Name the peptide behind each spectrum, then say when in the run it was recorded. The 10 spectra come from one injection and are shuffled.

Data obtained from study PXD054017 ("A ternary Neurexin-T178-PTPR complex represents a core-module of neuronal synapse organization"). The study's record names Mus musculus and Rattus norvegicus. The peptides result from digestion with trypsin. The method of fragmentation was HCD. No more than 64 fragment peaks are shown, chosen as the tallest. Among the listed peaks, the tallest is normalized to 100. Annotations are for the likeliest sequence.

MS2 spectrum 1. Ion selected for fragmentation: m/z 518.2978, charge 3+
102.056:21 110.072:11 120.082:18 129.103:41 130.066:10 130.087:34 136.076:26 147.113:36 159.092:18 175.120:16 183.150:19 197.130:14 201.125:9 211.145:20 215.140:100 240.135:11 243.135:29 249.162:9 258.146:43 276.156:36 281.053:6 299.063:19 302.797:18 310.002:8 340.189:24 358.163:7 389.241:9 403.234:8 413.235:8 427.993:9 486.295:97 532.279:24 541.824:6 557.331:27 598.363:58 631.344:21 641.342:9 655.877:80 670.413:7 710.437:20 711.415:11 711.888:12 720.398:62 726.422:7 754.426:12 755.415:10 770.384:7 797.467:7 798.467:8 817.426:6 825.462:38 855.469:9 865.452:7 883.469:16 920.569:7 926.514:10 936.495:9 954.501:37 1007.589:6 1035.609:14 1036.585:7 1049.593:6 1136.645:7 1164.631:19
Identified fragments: 147.113 [y1] | 276.156 [y2] | 389.241 [y3] | 486.295 [y4] | 557.331 [y5] | 670.413 [y6] | 798.467 [y7] | 541.824 [y9(2+)] | 598.363 [y10(2+)] | 655.877 [y11(2+)] | 720.398 [y12(2+)] | 243.135 [b2] | 358.163 [b3] | 755.415 [b6] | 883.469 [b7] | 1164.631 [b10] | 129.103 [y1-H2O] | 130.087 [y1-NH3] | 258.146 [y2-H2O] | 130.066 [y2-NH3(2+)] | 711.888 [y12-NH3(2+)] | 865.452 [b7-H2O] | 215.140 [a2] | 855.469 [a7] | 1136.645 [a10] | 183.150 [int PL-CO] | 211.145 [int PL] | 340.189 [int PLE] | 102.056 [imm(E)]
Peptide call: LEDLRQQLAPLEK (prob. 0.99)
Eluted at 51.1 min

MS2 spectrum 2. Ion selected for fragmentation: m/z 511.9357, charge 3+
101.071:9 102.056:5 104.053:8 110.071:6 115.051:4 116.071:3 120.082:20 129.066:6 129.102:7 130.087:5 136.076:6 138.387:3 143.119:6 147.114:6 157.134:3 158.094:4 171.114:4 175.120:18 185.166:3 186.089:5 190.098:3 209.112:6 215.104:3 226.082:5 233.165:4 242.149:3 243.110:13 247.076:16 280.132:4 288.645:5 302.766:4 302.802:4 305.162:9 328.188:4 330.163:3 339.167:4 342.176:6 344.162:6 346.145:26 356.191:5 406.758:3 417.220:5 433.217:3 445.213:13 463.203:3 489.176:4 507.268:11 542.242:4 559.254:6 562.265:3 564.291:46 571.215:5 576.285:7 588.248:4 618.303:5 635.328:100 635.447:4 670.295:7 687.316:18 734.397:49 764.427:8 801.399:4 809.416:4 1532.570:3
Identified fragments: 175.120 [y1] | 507.268 [y4] | 564.291 [y5] | 635.328 [y6] | 734.397 [y7] | 247.076 [b2] | 346.145 [b3] | 445.213 [b4] | 559.254 [b5] | 687.316 [b6] | 158.094 [y1-NH3] | 305.162 [y2-NH3] | 433.217 [y3-NH3] | 618.303 [y6-NH3] | 670.295 [b6-NH3] | 417.220 [a4] | 115.051 [int GG] | 129.066 [int AG] | 143.119 [int VA-CO] | 171.114 [int VA] | 186.089 [int GQ] | 215.104 [int DV] | 242.149 [int QL] | 243.110 [int NQ] | 342.176 [int VNQ] | 356.191 [int NQL] | 101.071 [imm(Q)] | 104.053 [imm(M)] | 120.082 [imm(F)]
Peptide call: MDVVNQLVAGGQFR (prob. 0.99)
Eluted at 61.6 min

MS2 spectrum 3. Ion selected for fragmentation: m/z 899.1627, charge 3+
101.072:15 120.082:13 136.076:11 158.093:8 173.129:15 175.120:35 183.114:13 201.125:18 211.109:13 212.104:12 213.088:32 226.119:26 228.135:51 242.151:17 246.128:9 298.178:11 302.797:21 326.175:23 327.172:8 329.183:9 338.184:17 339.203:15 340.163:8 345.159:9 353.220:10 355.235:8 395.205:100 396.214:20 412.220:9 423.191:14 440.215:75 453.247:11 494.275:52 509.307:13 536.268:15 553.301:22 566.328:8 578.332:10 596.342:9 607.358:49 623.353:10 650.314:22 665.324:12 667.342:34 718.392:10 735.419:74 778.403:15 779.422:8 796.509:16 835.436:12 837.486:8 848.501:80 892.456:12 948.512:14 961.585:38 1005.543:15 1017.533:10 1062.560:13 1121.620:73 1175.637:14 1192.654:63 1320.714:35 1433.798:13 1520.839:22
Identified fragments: 175.120 [y1] | 338.184 [y2] | 395.205 [y3] | 494.275 [y4] | 607.358 [y5] | 735.419 [y6] | 848.501 [y7] | 961.585 [y8] | 1121.620 [y9] | 1192.654 [y10] | 1320.714 [y11] | 1433.798 [y12] | 1520.839 [y13] | 228.135 [b2] | 440.215 [b4] | 553.301 [b5] | 667.342 [b6] | 892.456 [b8] | 1005.543 [b9] | 1062.560 [b10] | 1175.637 [b11] | 158.093 [y1-NH3] | 718.392 [y6-NH3] | 211.109 [b2-NH3] | 423.191 [b4-NH3] | 536.268 [b5-NH3] | 650.314 [b6-NH3] | 412.220 [a4] | 173.129 [int IS-CO] | 183.114 [int IS-H2O] | 201.125 [int IS] | 212.104 [int NP] | 213.088 [int PD] | 226.119 [int PQ] | 242.151 [int QL] | 326.175 [int PDI] | 329.183 [int SLQ] | 339.203 [int PQL] | 340.163 [int NPQ] | 345.159 [int AC[Carbamidomethyl]L] | 355.235 [int LLQ] | 453.247 [int INPQ] | 509.307 [int PQLGI] | 596.342 [int PQLGIS] | 665.324 [int PDINPQ] | 101.072 [imm(Q)] | 136.076 [imm(Y)]
Peptide call: INPDINPQLGISLQAC[Carbamidomethyl]LLQIVGYR (prob. 0.99)
Eluted at 78.1 min

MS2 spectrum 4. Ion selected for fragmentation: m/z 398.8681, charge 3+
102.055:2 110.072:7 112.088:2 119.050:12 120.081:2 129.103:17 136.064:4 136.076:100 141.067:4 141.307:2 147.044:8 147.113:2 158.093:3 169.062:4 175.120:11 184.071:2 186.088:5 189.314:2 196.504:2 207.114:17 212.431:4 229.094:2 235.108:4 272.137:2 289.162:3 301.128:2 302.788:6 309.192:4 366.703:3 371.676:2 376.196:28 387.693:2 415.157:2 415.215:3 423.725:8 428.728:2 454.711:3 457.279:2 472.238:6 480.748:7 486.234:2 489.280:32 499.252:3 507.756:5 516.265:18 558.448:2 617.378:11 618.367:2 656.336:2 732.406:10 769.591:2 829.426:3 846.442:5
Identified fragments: 175.120 [y1] | 289.162 [y2] | 376.196 [y3] | 489.280 [y4] | 617.378 [y5] | 309.192 [y5(2+)] | 732.406 [y6] | 366.703 [y6(2+)] | 846.442 [y7] | 423.725 [y7(2+)] | 480.748 [y8(2+)] | 516.265 [y9(2+)] | 235.108 [b2] | 158.093 [y1-NH3] | 272.137 [y2-NH3] | 829.426 [y7-NH3] | 415.215 [y7-NH3(2+)] | 472.238 [y8-NH3(2+)] | 507.756 [y9-NH3(2+)] | 207.114 [a2] | 186.088 [int AN] | 229.094 [int NN] | 415.157 [int ANND] | 112.088 [imm(R-NH3)] | 136.076 [imm(Y)]
Peptide call: YANNDKLSNR (prob. 0.99)
Eluted at 16.7 min

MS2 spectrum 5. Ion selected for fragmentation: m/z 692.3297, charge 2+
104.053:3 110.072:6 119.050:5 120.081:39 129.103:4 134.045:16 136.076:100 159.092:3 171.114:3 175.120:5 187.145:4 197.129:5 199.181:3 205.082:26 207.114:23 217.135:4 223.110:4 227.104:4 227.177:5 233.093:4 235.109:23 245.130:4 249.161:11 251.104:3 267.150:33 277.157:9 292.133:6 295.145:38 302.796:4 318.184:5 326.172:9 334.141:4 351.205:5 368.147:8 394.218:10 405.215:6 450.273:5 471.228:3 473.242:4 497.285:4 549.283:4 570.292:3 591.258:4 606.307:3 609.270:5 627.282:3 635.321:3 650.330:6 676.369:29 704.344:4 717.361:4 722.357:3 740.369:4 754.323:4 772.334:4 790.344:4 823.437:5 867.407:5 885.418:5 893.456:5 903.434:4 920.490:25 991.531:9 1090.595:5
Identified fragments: 134.045 [y1] | 205.082 [y2] | 368.147 [y3] | 251.104 [b2] | 790.344 [b7] | 903.434 [b8] | 233.093 [b2-H2O] | 334.141 [b3-H2O] | 772.334 [b7-H2O] | 223.110 [a2] | 292.133 [int FSG] | 318.184 [int GFI] | 405.215 [int SGFI] | 120.081 [imm(F)] | 136.076 [imm(Y)]
Peptide call: YSTFSGFIIYAD (prob. 0.99)
Eluted at 71.7 min

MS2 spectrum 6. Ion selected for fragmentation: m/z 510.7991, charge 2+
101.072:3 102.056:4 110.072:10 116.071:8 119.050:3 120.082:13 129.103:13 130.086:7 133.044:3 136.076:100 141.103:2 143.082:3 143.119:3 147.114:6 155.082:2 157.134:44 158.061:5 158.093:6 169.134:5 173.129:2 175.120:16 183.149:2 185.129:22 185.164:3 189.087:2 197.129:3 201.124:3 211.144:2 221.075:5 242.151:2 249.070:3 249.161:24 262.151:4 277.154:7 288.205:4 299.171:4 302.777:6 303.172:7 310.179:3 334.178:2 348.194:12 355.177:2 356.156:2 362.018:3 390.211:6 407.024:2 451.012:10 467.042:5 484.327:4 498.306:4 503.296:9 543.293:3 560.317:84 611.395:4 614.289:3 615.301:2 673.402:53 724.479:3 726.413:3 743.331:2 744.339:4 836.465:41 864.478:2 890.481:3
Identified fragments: 175.120 [y1] | 262.151 [y2] | 390.211 [y3] | 503.296 [y4] | 560.317 [y5] | 673.402 [y6] | 836.465 [y7] | 185.129 [b2] | 348.194 [b3] | 158.093 [y1-NH3] | 543.293 [y5-NH3] | 157.134 [a2] | 242.151 [int LQ] | 249.161 [int LY-CO] | 277.154 [int LY] | 299.171 [int GLQ] | 334.178 [int YLG] | 101.072 [imm(Q)] | 136.076 [imm(Y)]
Peptide call: ALYLGLQSR (prob. 0.99)
Eluted at 48.3 min

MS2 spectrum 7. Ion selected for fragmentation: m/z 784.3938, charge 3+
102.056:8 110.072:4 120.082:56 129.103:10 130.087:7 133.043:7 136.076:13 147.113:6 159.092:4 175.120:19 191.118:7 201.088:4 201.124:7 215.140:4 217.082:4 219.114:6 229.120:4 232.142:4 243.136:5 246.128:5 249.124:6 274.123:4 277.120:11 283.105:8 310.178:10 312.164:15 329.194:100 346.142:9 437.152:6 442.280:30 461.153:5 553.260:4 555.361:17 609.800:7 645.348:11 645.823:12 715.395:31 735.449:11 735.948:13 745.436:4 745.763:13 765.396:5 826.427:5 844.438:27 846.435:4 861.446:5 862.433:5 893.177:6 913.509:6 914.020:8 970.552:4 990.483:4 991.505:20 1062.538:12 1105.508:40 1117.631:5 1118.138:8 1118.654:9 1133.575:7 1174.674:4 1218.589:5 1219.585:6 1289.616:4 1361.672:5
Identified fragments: 175.120 [y1] | 232.142 [y2] | 329.194 [y3] | 442.280 [y4] | 555.361 [y5] | 715.395 [y6] | 844.438 [y7] | 991.505 [y8] | 1062.538 [y9] | 1133.575 [y10] | 1361.672 [y12] | 861.446 [b8] | 990.483 [b9] | 1105.508 [b10] | 1218.589 [b11] | 1289.616 [b12] | 312.164 [y3-NH3] | 826.427 [y7-H2O] | 191.118 [int AF-CO] | 201.124 [int TV] | 217.082 [int SE] | 219.114 [int AF] | 229.120 [int DL] | 246.128 [int C[Carbamidomethyl]I-CO] | 249.124 [int FE-CO] | 274.123 [int C[Carbamidomethyl]I] | 277.120 [int FE] | 437.152 [int FEC[Carbamidomethyl]] | 461.153 [int SEED] | 102.056 [imm(E)] | 120.082 [imm(F)] | 133.043 [imm(C(cam))] | 1219.585 [b11 M+1]
Peptide call: LPFSTVSEEDLAAFEC[Carbamidomethyl]IIPGR (prob. 0.99)
Eluted at 74.0 min

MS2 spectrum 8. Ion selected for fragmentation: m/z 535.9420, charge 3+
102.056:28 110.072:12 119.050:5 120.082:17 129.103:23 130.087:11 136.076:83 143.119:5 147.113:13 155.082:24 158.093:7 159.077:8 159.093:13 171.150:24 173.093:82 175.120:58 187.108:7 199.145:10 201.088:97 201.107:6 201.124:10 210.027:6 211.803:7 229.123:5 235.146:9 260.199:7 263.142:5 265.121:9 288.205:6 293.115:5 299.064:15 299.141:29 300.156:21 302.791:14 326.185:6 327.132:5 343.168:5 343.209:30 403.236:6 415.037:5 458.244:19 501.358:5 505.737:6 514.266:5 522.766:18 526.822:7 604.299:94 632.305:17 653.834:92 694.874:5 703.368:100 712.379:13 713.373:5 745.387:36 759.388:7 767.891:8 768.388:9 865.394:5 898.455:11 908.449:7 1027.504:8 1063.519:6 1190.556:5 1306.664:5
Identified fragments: 175.120 [y1] | 343.209 [y3] | 458.244 [y7(2+)] | 522.766 [y8(2+)] | 604.299 [y9(2+)] | 1306.664 [y10] | 653.834 [y10(2+)] | 703.368 [y11(2+)] | 767.891 [y12(2+)] | 201.088 [b2] | 300.156 [b3] | 632.305 [b10(2+)] | 158.093 [y1-NH3] | 326.185 [y3-NH3] | 712.379 [y6-NH3] | 898.455 [y7-NH3] | 1027.504 [y8-NH3] | 1190.556 [y9-NH3] | 173.093 [a2] | 171.150 [int VV-CO] | 199.145 [int VV] | 235.146 [int VY-CO] | 263.142 [int VY] | 265.121 [int YE-CO] | 293.115 [int YE] | 102.056 [imm(E)] | 136.076 [imm(Y)] | 159.093 [imm(W)] | 768.388 [y12(2+) M+1]
Peptide call: AEVVYEWTREPAR (prob. 0.99)
Eluted at 44.2 min

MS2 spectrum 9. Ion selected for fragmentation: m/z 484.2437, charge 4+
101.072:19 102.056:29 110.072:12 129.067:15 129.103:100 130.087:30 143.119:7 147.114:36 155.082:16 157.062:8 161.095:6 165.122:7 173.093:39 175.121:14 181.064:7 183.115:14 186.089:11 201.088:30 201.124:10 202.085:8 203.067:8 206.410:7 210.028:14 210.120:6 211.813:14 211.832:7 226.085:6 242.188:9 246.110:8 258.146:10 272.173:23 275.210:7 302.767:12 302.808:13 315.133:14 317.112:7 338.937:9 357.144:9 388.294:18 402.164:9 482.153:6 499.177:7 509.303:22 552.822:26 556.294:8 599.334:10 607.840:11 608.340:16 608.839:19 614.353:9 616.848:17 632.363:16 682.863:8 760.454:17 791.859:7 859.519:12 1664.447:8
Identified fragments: 147.114 [y1] | 275.210 [y2] | 388.294 [y3] | 632.363 [y5] | 760.454 [y6] | 859.519 [y7] | 509.303 [y9(2+)] | 552.822 [y10(2+)] | 616.848 [y11(2+)] | 201.088 [b2] | 315.133 [b3] | 402.164 [b4] | 129.103 [y1-H2O] | 130.087 [y1-NH3] | 614.353 [y5-H2O] | 607.840 [y11-H2O(2+)] | 608.340 [y11-NH3(2+)] | 499.177 [b5-H2O] | 173.093 [a2] | 246.110 [int SSA] | 258.146 [int SAV] | 317.112 [int NSD] | 101.072 [imm(Q)] | 102.056 [imm(E)] | 608.839 [y11-NH3(2+) M+1]
Peptide call: AENSDGQQSSAVKEDLKK (prob. 0.99)
Eluted at 21.2 min

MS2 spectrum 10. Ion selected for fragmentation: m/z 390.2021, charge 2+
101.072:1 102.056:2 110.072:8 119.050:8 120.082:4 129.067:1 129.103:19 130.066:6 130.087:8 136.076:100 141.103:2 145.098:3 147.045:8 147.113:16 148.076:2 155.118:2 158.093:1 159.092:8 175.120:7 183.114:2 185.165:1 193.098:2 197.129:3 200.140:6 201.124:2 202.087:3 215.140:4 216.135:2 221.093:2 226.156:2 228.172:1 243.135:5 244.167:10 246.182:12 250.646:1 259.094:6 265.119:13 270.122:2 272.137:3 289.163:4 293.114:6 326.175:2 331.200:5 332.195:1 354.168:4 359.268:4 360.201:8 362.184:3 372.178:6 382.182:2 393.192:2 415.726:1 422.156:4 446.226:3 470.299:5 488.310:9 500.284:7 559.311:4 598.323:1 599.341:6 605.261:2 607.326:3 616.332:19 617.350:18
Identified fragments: 147.113 [y1] | 244.167 [y2] | 331.200 [y3] | 446.226 [y4] | 559.311 [y5] | 616.332 [y6] | 221.093 [b2] | 129.103 [y1-H2O] | 130.087 [y1-NH3] | 226.156 [y2-H2O] | 598.323 [y6-H2O] | 193.098 [a2] | 136.076 [imm(Y)]
Peptide call: YGLDSPK (prob. 0.99)
Eluted at 27.3 min